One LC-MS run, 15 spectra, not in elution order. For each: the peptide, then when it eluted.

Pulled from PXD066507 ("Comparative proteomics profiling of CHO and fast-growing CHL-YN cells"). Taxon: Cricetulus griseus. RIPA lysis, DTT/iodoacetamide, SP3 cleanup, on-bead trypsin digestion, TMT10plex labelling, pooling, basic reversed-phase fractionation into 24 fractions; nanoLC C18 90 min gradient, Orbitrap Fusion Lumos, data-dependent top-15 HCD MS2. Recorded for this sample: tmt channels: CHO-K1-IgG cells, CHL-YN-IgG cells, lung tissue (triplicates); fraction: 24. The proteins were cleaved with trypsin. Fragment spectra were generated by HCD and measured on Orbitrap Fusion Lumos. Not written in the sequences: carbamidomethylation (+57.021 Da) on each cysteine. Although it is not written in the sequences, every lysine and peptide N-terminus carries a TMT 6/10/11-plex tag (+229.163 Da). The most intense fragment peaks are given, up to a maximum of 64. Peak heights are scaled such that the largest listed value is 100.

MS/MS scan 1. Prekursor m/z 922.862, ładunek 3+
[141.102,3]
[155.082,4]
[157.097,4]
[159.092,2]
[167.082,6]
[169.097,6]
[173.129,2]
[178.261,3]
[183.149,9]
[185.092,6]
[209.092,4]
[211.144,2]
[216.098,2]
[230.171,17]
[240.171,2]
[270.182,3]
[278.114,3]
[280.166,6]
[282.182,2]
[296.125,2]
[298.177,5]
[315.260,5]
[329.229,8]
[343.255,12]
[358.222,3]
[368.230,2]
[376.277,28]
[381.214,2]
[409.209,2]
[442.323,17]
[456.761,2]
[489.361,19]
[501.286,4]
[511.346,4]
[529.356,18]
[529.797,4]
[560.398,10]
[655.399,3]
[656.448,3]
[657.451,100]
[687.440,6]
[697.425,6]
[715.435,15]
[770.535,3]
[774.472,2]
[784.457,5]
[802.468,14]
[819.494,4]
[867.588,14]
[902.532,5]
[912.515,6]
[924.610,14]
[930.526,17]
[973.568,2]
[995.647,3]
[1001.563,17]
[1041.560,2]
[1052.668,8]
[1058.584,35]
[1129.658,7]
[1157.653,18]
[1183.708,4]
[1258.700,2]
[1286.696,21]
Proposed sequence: IVSWSQAGVEPSIMGAGPIPAIK - almost certain
Peak identities: 141.102 -> internal PA-28, 155.082 -> internal GP, 157.097 -> internal GV, 159.092 -> W immonium, 167.082 -> internal PS-18, 169.097 -> internal PA, 183.149 -> internal PI-28, 185.092 -> internal PS, 211.144 -> internal PI, 216.098 -> internal SQ, 230.171 -> tag ion, 280.166 -> internal PSI-18, 282.182 -> internal IPA, 298.177 -> internal PSI, 315.260 -> a1, 329.229 -> y4^2, 343.255 -> b1, 376.277 -> y1, 442.323 -> b2, 489.361 -> y2, 511.346 -> b3-18, 529.356 -> b3, 560.398 -> y3, 657.451 -> y4, 687.440 -> a4, 697.425 -> b4-18, 715.435 -> b4, 770.535 -> y5, 774.472 -> a5, 784.457 -> b5-18, 802.468 -> b5, 867.588 -> y6, 902.532 -> a6, 912.515 -> b6-18, 924.610 -> y7, 930.526 -> b6, 973.568 -> a7, 995.647 -> y8, 1001.563 -> b7, 1041.560 -> b8-17, 1052.668 -> y9, 1058.584 -> b8, 1129.658 -> a9, 1157.653 -> b9, 1183.708 -> y10, 1258.700 -> a10, 1286.696 -> b10
RT: 73.5 min

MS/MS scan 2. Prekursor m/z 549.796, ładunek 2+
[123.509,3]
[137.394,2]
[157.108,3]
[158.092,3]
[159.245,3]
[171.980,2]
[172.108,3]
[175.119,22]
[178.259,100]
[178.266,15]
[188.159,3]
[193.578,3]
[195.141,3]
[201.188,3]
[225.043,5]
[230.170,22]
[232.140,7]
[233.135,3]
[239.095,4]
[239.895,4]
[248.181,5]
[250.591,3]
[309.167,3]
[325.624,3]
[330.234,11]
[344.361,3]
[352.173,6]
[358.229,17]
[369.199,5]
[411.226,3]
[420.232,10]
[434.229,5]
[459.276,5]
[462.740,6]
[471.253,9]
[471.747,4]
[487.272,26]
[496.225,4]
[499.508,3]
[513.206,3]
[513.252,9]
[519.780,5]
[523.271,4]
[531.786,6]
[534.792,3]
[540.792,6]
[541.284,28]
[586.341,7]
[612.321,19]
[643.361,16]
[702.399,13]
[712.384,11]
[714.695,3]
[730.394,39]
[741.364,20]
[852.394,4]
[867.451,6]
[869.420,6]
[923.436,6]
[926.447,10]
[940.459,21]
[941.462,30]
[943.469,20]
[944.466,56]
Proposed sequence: QEVGSHGR - almost certain
Peak identities: 157.108 -> y1-18, 158.092 -> y1-17, 175.119 -> y1, 230.170 -> tag ion, 232.140 -> y2, 330.234 -> a1, 352.173 -> y3-17, 358.229 -> b1, 369.199 -> y3, 434.229 -> b6^2, 459.276 -> a2, 462.740 -> b7^2, 487.272 -> b2, 496.225 -> y5-17, 513.252 -> y5, 540.792 -> precursor-18^2, 541.284 -> precursor-17^2, 586.341 -> b3, 612.321 -> y6, 643.361 -> b4, 702.399 -> a5, 712.384 -> b5-18, 730.394 -> b5, 741.364 -> y7, 867.451 -> b6
RT: 11.0 min

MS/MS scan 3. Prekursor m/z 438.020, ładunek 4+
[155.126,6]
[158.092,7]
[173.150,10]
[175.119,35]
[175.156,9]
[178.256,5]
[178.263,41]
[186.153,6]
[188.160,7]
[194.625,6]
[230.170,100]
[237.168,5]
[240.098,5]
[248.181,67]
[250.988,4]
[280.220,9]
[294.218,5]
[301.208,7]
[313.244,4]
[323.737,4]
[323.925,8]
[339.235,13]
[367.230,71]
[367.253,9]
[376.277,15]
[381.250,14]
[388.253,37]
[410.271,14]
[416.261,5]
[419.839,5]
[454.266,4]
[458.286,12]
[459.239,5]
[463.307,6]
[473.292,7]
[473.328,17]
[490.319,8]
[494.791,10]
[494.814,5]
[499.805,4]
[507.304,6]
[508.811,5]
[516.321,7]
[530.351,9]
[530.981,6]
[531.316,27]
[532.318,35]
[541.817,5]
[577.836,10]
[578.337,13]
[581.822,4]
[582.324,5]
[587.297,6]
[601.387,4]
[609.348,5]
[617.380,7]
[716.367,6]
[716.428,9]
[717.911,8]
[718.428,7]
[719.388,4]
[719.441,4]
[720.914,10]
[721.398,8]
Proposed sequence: KSSPGTSNKR - highly likely
Peak identities: 158.092 -> y1-17, 175.119 -> y1, 230.170 -> tag ion, 294.218 -> b1^2, 367.230 -> y4^2, 381.250 -> b3^2, 458.286 -> b5^2, 494.791 -> y7^2, 499.805 -> b6-18^2, 508.811 -> b6^2, 581.822 -> y9^2, 582.324 -> y9^2 isotope, 609.348 -> b8^2, 716.428 -> y4-17
RT: 17.7 min

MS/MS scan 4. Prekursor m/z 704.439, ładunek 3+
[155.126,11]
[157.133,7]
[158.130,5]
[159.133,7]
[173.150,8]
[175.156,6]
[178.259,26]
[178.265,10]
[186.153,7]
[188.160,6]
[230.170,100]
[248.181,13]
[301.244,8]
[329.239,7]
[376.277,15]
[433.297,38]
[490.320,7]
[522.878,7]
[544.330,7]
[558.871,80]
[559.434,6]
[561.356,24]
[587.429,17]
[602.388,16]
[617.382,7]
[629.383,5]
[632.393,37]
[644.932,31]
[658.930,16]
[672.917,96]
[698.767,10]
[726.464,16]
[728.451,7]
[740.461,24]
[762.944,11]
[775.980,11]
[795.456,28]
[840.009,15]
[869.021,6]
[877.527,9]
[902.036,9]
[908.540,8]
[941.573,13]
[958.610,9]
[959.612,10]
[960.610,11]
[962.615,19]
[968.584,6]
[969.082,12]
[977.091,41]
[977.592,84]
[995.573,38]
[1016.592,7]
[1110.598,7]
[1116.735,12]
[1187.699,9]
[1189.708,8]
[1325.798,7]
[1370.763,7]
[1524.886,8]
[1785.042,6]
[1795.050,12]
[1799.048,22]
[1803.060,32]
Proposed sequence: KGKDSLYAQGK - almost certain
Peak identities: 230.170 -> tag ion, 376.277 -> y1, 433.297 -> y2, 544.330 -> y3-17, 558.871 -> b4^2, 559.434 -> a1, 561.356 -> y3, 587.429 -> b1, 602.388 -> b5^2, 632.393 -> y4, 658.930 -> b6^2, 698.767 -> precursor-17^3, 740.461 -> b7^2, 762.944 -> y10^2, 775.980 -> b8^2, 795.456 -> y5, 840.009 -> b9^2, 908.540 -> y6, 995.573 -> y7, 1110.598 -> y8, 1116.735 -> b4, 1524.886 -> y10
RT: 37.0 min

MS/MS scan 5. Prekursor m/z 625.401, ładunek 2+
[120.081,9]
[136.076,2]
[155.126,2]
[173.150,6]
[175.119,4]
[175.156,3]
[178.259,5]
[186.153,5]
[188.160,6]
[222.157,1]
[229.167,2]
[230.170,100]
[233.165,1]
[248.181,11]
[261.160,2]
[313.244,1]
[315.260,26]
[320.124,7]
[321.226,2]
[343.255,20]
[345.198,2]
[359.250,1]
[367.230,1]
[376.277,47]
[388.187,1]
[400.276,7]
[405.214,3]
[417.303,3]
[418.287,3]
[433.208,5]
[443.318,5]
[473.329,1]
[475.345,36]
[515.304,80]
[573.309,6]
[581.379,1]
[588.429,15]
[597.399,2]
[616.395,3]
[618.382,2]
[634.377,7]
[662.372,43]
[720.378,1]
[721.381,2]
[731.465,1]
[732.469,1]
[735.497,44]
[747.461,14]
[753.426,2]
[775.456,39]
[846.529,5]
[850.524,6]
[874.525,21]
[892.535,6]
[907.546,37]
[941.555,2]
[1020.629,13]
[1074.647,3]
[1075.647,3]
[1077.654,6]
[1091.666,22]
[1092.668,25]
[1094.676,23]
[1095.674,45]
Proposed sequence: IGDFIVK - almost certain
Peak identities: 120.081 -> F immonium, 230.170 -> tag ion, 233.165 -> internal FI-28, 261.160 -> internal FI, 315.260 -> a1, 320.124 -> internal GDF, 343.255 -> b1, 359.250 -> y1-17, 376.277 -> y1, 400.276 -> b2, 433.208 -> internal GDFI, 475.345 -> y2, 515.304 -> b3, 588.429 -> y3, 616.395 -> precursor-18^2, 634.377 -> a4, 662.372 -> b4, 735.497 -> y4, 747.461 -> a5, 775.456 -> b5, 846.529 -> a6, 850.524 -> y5, 874.525 -> b6, 907.546 -> y6
RT: 64.4 min

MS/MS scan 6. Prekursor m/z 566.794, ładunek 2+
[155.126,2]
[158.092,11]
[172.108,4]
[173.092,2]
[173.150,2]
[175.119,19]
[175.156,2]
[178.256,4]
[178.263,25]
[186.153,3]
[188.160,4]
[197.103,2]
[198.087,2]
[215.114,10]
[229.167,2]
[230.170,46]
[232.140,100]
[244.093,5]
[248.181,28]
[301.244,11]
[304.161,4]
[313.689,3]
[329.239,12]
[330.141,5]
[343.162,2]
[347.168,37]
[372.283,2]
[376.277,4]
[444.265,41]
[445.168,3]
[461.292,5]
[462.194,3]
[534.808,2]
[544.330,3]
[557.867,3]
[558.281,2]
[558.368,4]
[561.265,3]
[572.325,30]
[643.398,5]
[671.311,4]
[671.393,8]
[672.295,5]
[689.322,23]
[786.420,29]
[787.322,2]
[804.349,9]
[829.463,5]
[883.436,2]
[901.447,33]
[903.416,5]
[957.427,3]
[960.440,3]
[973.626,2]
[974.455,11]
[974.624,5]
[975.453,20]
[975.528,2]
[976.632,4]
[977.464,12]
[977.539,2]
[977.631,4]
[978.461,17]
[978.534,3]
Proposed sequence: VDQVDDGR - almost certain
Peak identities: 158.092 -> y1-17, 175.119 -> y1, 215.114 -> y2-17, 230.170 -> tag ion, 232.140 -> y2, 244.093 -> internal DQ, 301.244 -> a1, 329.239 -> b1, 330.141 -> y3-17, 343.162 -> internal DQV, 347.168 -> y3, 444.265 -> b2, 445.168 -> y4-17, 462.194 -> y4, 544.330 -> a3, 558.281 -> precursor-17^2, 561.265 -> y5, 572.325 -> b3, 643.398 -> a4, 671.311 -> y6-18, 671.393 -> b4, 672.295 -> y6-17, 689.322 -> y6, 786.420 -> b5, 787.322 -> y7-17, 804.349 -> y7, 883.436 -> b6-18, 901.447 -> b6
RT: 27.2 min

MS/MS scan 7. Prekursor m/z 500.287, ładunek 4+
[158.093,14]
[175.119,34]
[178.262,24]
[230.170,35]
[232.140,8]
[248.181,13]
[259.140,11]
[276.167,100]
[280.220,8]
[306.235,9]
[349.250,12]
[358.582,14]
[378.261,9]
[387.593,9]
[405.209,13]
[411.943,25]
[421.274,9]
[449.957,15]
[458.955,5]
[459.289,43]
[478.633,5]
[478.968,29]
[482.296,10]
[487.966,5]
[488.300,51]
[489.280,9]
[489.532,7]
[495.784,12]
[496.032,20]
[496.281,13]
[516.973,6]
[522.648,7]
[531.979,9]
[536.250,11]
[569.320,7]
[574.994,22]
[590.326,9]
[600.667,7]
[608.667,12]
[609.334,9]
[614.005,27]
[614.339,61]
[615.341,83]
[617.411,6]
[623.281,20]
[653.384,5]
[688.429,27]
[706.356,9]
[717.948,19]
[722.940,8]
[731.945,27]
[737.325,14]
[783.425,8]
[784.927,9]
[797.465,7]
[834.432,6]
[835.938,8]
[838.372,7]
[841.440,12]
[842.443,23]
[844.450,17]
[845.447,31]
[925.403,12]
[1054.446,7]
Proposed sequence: KKESTNSMETR - almost certain
Peak identities: 158.093 -> y1-17, 175.119 -> y1, 230.170 -> tag ion, 259.140 -> y2-17, 276.167 -> y2, 358.582 -> b3^3, 387.593 -> b4^3, 405.209 -> y3, 421.274 -> b5^3, 459.289 -> b6^3, 488.300 -> b7^3, 495.784 -> precursor-18^4, 496.032 -> precursor-17^4, 496.281 -> precursor-17^4 isotope, 531.979 -> b8^3, 536.250 -> y4, 574.994 -> b9^3, 623.281 -> y5, 688.429 -> b6^2, 706.356 -> y10^2, 722.940 -> b7-18^2, 731.945 -> b7^2, 737.325 -> y6, 797.465 -> b8^2, 838.372 -> y7, 925.403 -> y8, 1054.446 -> y9
RT: 23.8 min

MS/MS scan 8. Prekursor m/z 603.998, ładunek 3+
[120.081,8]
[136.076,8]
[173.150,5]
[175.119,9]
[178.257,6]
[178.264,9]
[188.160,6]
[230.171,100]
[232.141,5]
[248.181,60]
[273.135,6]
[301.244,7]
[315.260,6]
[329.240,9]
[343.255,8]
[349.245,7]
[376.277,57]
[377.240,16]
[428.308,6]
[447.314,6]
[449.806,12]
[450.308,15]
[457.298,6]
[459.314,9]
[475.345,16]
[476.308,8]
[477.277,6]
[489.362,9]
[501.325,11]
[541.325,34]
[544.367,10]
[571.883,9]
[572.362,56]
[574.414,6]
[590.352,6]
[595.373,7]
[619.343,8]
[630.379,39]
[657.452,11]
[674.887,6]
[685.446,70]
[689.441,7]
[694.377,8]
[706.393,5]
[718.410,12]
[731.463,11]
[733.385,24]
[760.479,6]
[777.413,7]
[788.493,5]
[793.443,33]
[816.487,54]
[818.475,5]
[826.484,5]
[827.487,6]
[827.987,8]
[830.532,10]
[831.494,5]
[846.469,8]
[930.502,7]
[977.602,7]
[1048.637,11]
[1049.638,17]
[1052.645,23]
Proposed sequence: LTGAIMHYGNM(+15.99)K - almost certain
Peak identities: 136.076 -> Y immonium, 230.171 -> tag ion, 315.260 -> a1, 343.255 -> b1, 376.277 -> y1, 459.314 -> y2-64, 477.277 -> b7^2, 501.325 -> b3, 544.367 -> a4, 572.362 -> b4, 619.343 -> y3-18, 630.379 -> y4-64, 657.452 -> a5, 685.446 -> b5, 694.377 -> y4, 788.493 -> a6, 793.443 -> y5-64, 816.487 -> b6, 930.502 -> y6-64
RT: 52.5 min

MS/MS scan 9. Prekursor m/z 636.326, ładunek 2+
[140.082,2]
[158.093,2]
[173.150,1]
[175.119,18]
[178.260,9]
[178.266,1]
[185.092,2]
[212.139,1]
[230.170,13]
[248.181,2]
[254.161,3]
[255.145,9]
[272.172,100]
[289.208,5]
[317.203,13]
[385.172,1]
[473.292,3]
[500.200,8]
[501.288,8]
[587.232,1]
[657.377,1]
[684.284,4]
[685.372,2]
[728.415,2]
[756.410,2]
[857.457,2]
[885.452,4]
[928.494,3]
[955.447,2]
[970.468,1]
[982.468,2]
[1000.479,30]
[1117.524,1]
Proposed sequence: SPSPSAEDPR - almost certain
Peak identities: 158.093 -> y1-17, 175.119 -> y1, 185.092 -> internal PS, 230.170 -> tag ion, 254.161 -> y2-18, 255.145 -> y2-17, 272.172 -> y2, 289.208 -> a1, 317.203 -> b1, 385.172 -> internal PSAE, 473.292 -> a3, 500.200 -> internal PSAED, 501.288 -> b3, 657.377 -> a5, 685.372 -> b5, 728.415 -> a6, 756.410 -> b6, 857.457 -> a7, 885.452 -> b7, 955.447 -> y9, 982.468 -> b8-18, 1000.479 -> b8
RT: 22.4 min

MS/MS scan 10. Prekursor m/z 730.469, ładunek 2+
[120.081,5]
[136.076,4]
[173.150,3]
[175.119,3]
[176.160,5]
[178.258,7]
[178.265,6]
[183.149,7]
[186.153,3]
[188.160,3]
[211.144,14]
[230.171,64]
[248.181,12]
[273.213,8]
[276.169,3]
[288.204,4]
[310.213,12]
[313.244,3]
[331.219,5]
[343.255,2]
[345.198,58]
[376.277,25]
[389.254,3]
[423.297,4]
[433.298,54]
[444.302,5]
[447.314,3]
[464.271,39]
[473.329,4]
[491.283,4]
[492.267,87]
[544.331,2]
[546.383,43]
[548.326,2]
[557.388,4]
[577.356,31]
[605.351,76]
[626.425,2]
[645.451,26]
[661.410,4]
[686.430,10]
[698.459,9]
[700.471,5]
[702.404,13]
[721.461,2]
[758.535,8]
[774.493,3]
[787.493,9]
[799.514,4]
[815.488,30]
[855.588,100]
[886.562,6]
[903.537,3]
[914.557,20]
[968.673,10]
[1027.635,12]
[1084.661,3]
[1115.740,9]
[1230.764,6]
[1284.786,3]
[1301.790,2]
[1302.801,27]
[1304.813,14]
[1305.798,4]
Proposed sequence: DFLPLVLGK - almost certain
Peak identities: 120.081 -> F immonium, 183.149 -> internal LP-28, 211.144 -> internal LP, 230.171 -> tag ion, 310.213 -> internal PLV, 345.198 -> b1, 376.277 -> y1, 423.297 -> internal LPLV, 433.298 -> y2, 464.271 -> a2, 492.267 -> b2, 546.383 -> y3, 577.356 -> a3, 605.351 -> b3, 645.451 -> y4, 702.404 -> b4, 721.461 -> precursor-18^2, 758.535 -> y5, 787.493 -> a5, 815.488 -> b5, 855.588 -> y6, 886.562 -> a6, 914.557 -> b6, 968.673 -> y7, 1027.635 -> b7, 1084.661 -> b8, 1115.740 -> y8
Further peaks fit a co-eluting peptide: TLLEILDGK, charge 2, m/z 730.46; its peaks: 444.302 -> b2, 548.326 -> y3, 557.388 -> b3, 661.410 -> y4, 686.430 -> b4, 774.493 -> y5, 799.514 -> b5, 903.537 -> y6
RT: 75.3 min

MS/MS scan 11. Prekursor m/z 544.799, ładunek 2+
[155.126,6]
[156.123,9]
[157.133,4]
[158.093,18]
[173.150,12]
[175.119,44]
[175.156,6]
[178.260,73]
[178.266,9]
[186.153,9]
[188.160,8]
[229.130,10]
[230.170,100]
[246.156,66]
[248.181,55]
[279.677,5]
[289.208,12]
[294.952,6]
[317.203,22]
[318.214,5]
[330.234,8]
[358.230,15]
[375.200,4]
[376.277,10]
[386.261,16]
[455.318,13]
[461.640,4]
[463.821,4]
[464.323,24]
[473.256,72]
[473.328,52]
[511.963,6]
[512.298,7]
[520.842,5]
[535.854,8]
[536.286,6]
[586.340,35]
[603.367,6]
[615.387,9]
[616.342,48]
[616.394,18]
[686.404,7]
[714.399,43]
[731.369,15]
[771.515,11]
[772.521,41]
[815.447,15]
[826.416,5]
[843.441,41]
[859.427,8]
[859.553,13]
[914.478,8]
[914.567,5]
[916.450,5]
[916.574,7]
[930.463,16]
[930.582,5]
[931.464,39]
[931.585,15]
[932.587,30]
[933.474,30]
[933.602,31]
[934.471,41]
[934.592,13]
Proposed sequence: QDLQEAR - almost certain
Peak identities: 158.093 -> y1-17, 175.119 -> y1, 229.130 -> y2-17, 230.170 -> tag ion, 246.156 -> y2, 330.234 -> a1, 358.230 -> b1, 375.200 -> y3, 473.256 -> b2, 536.286 -> precursor-17^2, 586.340 -> b3, 616.342 -> y5, 686.404 -> a4, 714.399 -> b4, 731.369 -> y6, 815.447 -> a5, 826.416 -> b5-17, 843.441 -> b5, 914.478 -> b6
RT: 24.4 min

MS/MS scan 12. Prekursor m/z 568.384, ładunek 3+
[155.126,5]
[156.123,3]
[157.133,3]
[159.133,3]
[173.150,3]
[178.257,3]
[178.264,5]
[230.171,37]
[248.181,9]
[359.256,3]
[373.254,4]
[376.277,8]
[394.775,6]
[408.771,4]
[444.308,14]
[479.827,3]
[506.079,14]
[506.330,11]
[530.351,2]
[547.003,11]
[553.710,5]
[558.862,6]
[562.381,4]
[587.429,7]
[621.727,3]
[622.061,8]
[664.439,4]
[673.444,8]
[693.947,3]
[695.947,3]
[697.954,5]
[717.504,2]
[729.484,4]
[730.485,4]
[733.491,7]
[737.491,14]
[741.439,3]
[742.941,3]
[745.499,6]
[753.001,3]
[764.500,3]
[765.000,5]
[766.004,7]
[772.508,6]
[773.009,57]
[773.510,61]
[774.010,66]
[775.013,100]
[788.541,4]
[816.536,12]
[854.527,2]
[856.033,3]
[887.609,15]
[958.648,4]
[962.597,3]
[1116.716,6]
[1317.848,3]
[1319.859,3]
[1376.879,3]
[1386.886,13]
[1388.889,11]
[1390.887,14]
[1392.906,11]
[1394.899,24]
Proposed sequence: KGTAPGKK - almost certain
Peak identities: 230.171 -> tag ion, 373.254 -> b3^2, 376.277 -> y1, 408.771 -> b4^2, 444.308 -> y4^2, 479.827 -> y5^2, 530.351 -> y6^2, 558.862 -> y7^2, 562.381 -> precursor-18^3, 587.429 -> b1, 664.439 -> b7^2, 717.504 -> a3, 745.499 -> b3, 788.541 -> a4, 816.536 -> b4, 887.609 -> y4, 958.648 -> y5, 1116.716 -> y7
RT: 24.9 min

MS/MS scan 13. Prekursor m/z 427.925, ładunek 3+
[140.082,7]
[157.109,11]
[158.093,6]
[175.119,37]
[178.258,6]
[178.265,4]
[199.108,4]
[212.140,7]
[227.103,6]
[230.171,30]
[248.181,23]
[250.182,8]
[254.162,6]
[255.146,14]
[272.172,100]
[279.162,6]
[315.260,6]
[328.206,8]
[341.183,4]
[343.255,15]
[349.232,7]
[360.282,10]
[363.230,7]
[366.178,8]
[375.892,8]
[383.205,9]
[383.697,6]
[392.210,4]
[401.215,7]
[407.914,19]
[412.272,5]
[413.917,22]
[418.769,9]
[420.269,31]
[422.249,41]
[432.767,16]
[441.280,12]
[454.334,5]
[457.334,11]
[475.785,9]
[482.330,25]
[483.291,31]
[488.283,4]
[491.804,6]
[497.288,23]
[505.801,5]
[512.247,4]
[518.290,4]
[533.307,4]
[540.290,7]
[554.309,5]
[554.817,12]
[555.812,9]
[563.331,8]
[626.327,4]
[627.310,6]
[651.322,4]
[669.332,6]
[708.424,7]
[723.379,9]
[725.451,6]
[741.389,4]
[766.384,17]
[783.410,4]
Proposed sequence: LRPEREPR - almost certain
Peak identities: 157.109 -> y1-18, 158.093 -> y1-17, 175.119 -> y1, 199.108 -> internal PE-28, 227.103 -> internal PE, 230.171 -> tag ion, 250.182 -> b2^2, 254.162 -> y2-18, 255.146 -> y2-17, 272.172 -> y2, 279.162 -> y4^2, 315.260 -> a1, 343.255 -> b1, 363.230 -> b4^2, 383.205 -> y3-18, 383.697 -> y6-17^2, 392.210 -> y6^2, 401.215 -> y3, 422.249 -> precursor-17^3, 432.767 -> b5-17^2, 441.280 -> b5^2, 482.330 -> b2-17, 497.288 -> b6-17^2, 505.801 -> b6^2, 512.247 -> internal PERE, 540.290 -> y4-17, 669.332 -> y5-17, 708.424 -> b4-17, 725.451 -> b4, 766.384 -> y6-17, 783.410 -> y6
RT: 19.0 min

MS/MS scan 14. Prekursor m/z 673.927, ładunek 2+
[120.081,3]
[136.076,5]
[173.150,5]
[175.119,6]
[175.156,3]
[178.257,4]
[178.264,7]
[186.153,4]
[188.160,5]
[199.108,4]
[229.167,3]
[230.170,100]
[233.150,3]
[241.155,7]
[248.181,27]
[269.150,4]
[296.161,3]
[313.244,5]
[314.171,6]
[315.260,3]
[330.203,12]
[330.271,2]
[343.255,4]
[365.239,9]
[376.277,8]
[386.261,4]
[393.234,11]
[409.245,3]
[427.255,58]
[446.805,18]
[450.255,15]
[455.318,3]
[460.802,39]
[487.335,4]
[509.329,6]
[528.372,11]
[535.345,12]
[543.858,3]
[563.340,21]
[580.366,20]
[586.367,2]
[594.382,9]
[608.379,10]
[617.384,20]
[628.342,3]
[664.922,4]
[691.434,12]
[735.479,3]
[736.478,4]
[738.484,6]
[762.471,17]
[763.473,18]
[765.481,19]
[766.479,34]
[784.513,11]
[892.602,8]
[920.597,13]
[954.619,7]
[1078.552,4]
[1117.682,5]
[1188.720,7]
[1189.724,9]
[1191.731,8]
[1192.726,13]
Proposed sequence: YGLKPPTL - almost certain
Peak identities: 136.076 -> Y immonium, 230.170 -> tag ion, 233.150 -> y2, 296.161 -> internal PPT, 330.203 -> y3, 365.239 -> a1, 393.234 -> b1, 409.245 -> y4-18, 427.255 -> y4, 450.255 -> b2, 460.802 -> b4^2, 509.329 -> b5^2, 528.372 -> internal GLK, 535.345 -> a3, 563.340 -> b3, 608.379 -> b7^2, 664.922 -> precursor-18^2, 784.513 -> y5, 892.602 -> a4, 920.597 -> b4, 954.619 -> y7
RT: 59.3 min

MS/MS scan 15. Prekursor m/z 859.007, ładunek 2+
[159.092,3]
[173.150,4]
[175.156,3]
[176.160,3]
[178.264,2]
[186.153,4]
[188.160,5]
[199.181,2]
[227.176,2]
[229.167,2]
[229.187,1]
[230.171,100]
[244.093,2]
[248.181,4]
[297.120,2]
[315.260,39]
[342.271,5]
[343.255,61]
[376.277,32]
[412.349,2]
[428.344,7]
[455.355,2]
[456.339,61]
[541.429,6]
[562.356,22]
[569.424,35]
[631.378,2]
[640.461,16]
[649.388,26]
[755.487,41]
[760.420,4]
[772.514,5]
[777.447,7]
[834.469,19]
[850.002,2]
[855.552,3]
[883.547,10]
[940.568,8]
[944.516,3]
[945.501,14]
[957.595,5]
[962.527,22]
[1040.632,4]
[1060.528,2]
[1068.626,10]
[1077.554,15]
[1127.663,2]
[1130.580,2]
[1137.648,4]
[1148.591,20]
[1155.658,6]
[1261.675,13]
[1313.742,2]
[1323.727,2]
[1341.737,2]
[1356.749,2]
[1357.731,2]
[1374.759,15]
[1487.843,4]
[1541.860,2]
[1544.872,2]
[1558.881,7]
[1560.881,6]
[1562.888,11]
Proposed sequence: ILLADQGQSWK - almost certain
Peak identities: 159.092 -> W immonium, 199.181 -> internal LL-28, 227.176 -> internal LL, 230.171 -> tag ion, 244.093 -> internal DQ, 315.260 -> a1, 343.255 -> b1, 376.277 -> y1, 428.344 -> a2, 456.339 -> b2, 541.429 -> a3, 562.356 -> y2, 569.424 -> b3, 631.378 -> y3-18, 640.461 -> b4, 649.388 -> y3, 755.487 -> b5, 760.420 -> y4-17, 777.447 -> y4, 834.469 -> y5, 850.002 -> precursor-18^2, 855.552 -> a6, 883.547 -> b6, 940.568 -> b7, 944.516 -> y6-18, 945.501 -> y6-17, 962.527 -> y6, 1040.632 -> a8, 1060.528 -> y7-17, 1068.626 -> b8, 1077.554 -> y7, 1127.663 -> a9, 1130.580 -> y8-18, 1137.648 -> b9-18, 1148.591 -> y8, 1155.658 -> b9, 1261.675 -> y9, 1313.742 -> a10, 1323.727 -> b10-18, 1341.737 -> b10, 1356.749 -> y10-18, 1357.731 -> y10-17, 1374.759 -> y10
RT: 63.2 min